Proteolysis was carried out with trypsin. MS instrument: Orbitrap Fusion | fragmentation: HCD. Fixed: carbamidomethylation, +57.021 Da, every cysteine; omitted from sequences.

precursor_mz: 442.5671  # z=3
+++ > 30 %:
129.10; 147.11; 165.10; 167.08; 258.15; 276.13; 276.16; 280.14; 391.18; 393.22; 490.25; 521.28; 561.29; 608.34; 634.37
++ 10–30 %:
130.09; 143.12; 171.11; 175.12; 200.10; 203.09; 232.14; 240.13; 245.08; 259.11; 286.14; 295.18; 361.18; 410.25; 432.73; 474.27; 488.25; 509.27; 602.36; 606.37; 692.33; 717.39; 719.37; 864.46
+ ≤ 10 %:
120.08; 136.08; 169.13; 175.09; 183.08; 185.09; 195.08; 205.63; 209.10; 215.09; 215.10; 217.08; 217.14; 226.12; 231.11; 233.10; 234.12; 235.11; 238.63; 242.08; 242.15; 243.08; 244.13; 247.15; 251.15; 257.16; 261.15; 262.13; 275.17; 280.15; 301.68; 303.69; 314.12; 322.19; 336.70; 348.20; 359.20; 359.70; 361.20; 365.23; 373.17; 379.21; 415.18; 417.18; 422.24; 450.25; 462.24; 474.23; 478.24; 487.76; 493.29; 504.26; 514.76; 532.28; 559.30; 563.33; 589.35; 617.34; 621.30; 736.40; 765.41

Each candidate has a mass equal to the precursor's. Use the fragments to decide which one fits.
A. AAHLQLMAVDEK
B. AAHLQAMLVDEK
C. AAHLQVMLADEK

The answer is A.

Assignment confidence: 0.99
Annotated peaks: 561.29 [y5], 521.28 [b5], 634.37 [b6], 258.15 [y2-H2O], 129.10 [y1-H2O], 276.16 [y2], 391.18 [y3], 280.14 [b3], 147.11 [y1], 393.22 [b4], 490.25 [y4], 692.33 [y6], 286.14 [int(AVD)], 143.12 [int(AV-CO)], 130.09 [y1-NH3], 606.37 [a6], 171.11 [int(AV)], 245.08 [int(DE)], 203.09 [int(MA)], 379.21 [int(HLQ)], 493.29 [a5], 365.23 [a4], 251.15 [int(HL)], 617.34 [b6-NH3], 450.25 [int(AHLQ)], 175.09 [int(MA-CO)], 415.18 [int(AVDE)], 215.10 [int(VD)], 209.10 [int(AH)], 261.15 [b5^2], 765.41 [b7], 373.17 [y3-H2O], 262.13 [b3-H2O], 217.08 [int(DE-CO)], 504.26 [b5-NH3], 417.18 [int(MAVD)], 242.15 [int(LQ)], 322.19 [int(AHL)]
Probable co-eluting peptide: EMAQFDKLEGR, 3+, precursor 441.88. Ions: 175.12 [y1], 232.14 [y2], 361.18 [y3], 474.27 [y4], 602.36 [y5], 717.39 [y6], 864.46 [y7]